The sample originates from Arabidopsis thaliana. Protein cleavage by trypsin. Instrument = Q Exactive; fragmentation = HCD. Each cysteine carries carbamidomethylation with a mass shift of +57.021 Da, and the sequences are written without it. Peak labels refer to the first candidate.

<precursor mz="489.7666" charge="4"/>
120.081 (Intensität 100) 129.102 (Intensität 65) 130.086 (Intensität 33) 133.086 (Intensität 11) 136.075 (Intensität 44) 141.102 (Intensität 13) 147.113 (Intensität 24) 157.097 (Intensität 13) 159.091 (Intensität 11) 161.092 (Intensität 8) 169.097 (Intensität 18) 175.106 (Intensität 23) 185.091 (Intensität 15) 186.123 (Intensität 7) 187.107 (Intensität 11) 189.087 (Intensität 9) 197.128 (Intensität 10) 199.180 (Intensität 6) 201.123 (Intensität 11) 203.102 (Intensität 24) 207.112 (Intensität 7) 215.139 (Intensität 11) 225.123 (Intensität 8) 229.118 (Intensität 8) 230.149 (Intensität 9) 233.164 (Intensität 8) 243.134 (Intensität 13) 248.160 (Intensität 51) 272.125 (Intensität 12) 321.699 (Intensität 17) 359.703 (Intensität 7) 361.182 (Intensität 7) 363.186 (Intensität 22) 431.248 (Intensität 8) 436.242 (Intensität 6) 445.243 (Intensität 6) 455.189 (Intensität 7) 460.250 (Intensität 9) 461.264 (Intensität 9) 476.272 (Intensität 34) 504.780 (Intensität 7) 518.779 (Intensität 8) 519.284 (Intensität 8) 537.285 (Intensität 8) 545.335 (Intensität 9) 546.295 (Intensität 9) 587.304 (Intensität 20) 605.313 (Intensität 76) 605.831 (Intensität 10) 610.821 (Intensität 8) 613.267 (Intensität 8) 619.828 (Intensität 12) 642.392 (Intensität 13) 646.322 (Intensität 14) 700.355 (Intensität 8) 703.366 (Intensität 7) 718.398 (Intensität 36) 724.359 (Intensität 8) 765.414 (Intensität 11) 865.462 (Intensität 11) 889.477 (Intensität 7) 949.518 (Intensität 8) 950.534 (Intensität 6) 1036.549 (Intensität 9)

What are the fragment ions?
147.113 [y1 +K] | 248.160 [y2 +T] | 363.186 [y3 +D] | 476.272 [y4 +L] | 605.313 [y5 +E] | 718.398 [y6 +I] | 359.703 [y6^2] | 865.462 [y7 +F] | 203.102 [b2 +TT] | 546.295 [b11^2] | 619.828 [b12^2 +F] | 129.102 [y1-H2O] | 130.086 [y1-NH3] | 230.149 [y2-H2O] | 587.304 [y5-H2O] | 185.091 [b2-H2O] | 272.125 [b3-H2O] | 537.285 [b11-H2O^2] | 610.821 [b12-H2O^2] | 175.106 [a2] | 141.102 [int. AP-CO] | 161.092 [int. TS-CO] | 169.097 [int. AP] | 189.087 [int. TS] | 201.123 [int. LD-CO] | 215.139 [int. IE-CO] | 225.123 [int. IE-H2O] | 229.118 [int. LD] | 243.134 [int. IE] | 120.081 [imm. F]

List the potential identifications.
#1 TTSPIHKSAPAFIELDTK	99%

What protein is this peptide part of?
ATP synthase subunit beta, chloroplastic (atpB, P19366), residues 128 to 145.

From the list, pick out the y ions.
y1, y2, y3, y4, y5, y6 and y7.